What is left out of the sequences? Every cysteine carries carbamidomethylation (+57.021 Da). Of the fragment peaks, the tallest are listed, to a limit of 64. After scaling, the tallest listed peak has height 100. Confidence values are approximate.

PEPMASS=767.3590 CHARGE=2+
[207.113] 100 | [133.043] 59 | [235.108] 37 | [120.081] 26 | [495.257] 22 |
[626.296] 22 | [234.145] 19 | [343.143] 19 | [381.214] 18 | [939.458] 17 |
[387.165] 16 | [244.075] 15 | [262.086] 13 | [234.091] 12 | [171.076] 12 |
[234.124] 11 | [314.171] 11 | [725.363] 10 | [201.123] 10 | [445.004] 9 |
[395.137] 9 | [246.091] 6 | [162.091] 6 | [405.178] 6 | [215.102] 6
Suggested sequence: SFCTVVDVMNFSK
Reliability: confident, 99%
Alternative assignments: none in contention
Molecular formula: C67H104N16O21S2 | Precursor mass error: +2.0 ppm | Explained intensity: 84% | Bonds covered: 8 of 12 | Protein: Fibromodulin (Fmod, P50608) | Precursor neutral mass: 1532.703 Da | Specificity: one end was not made by the enzyme
Identified fragments: 207.11 is a2; 133.04 is imm C(cam); 235.11 is b2; 120.08 is imm F; 495.26 is y4; 626.30 is y5; 234.15 is y2; 381.21 is y3; 939.46 is y8; 244.08 is int CT-H2O; 262.09 is int CT; 234.09 is int CT-CO; 314.17 is int VVD; 725.36 is y6; 201.12 is int TV; 395.14 is b3; 246.09 is int MN; 215.10 is int VD

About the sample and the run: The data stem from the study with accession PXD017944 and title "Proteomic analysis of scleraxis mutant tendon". Sample: Mus musculus. Sample conditions: material: plantaris tendon; genotype: wild type; treatment: mechanical overload; time: 7 days overload; extract: 4 M guanidine-HCl soluble fraction. Enzymatic digestion was performed using trypsin. These spectra were measured on Q Exactive.